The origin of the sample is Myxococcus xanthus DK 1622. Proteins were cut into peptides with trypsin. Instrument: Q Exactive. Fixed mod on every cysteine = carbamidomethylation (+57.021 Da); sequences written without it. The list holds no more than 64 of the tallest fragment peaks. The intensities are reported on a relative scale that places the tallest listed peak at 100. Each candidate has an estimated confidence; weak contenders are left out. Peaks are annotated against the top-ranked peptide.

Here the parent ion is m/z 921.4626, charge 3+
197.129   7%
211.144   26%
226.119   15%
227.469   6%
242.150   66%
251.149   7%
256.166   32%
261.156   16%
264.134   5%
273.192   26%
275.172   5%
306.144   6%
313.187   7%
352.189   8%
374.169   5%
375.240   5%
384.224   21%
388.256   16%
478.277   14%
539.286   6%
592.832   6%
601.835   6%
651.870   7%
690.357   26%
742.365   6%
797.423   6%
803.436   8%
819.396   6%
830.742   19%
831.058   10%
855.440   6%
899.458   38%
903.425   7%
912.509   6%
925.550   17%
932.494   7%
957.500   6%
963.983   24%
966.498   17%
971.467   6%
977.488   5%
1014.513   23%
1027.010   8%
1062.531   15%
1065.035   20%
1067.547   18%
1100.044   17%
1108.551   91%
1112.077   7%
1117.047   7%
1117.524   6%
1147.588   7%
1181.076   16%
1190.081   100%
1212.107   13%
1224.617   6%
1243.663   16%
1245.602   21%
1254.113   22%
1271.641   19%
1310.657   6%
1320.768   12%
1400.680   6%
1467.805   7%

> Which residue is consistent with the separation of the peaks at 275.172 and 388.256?
The interval measures 113.084 and matches leucine or isoleucine (L/I), residue mass 113.084.

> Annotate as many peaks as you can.
y2 +QK 275.172
y3 +L 388.256
y6 +CGH 742.365
y13^2 797.423
y15^2 +GF 899.458
y16^2 +E 963.983
y17^2 +T 1014.513
y18^2 +T 1065.035
y19^2 +S 1108.551
y20^2 +Y 1190.081
y21^2 +Q 1254.113
y22^2 +L 1310.657
b3 +AAL 256.166
b4 +Q 384.224
y19-NH3^2 1100.044
y20-H2O^2 1181.076
y21-NH3^2 1245.602
b8-NH3 819.396
PL internal 211.144
LQ internal 242.150
HL internal 251.149
ALQ internal 313.187

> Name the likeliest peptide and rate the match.
AALQYSTTEGFGPLREWICGHLQK 99%

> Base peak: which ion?
m/z 1190.081 is assigned as y20^2, that is, the last 20 residues (YSTTEGFGPLREWICGHLQK), charge 2+.

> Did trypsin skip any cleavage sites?
Yes, 1; the enzyme did not cut after R15.

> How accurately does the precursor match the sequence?
With a calculated m/z of 921.4621, the error comes to +0.5 ppm.

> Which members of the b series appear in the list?
b3 and b4.